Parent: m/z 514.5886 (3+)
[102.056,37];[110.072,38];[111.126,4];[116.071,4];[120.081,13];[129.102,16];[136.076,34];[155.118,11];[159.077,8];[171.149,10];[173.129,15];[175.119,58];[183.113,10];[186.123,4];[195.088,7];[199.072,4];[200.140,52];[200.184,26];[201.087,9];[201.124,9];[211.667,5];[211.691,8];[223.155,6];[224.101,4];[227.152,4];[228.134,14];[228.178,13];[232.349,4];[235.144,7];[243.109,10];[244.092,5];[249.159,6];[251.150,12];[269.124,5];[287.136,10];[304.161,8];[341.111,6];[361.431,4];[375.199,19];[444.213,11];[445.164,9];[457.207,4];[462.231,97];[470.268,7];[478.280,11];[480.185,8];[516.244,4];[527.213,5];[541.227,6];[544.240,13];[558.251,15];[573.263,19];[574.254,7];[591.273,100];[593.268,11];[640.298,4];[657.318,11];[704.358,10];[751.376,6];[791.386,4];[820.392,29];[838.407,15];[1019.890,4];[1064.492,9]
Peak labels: none made
Rank 1: no peptide assigned
Neutral mass: 1540.744 Da

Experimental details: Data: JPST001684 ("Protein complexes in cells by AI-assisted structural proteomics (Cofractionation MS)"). Species: Bacillus subtilis subsp. subtilis str. 168. Recorded for this sample: strain: 168. Protease: trypsin. The data come from Q Exactive.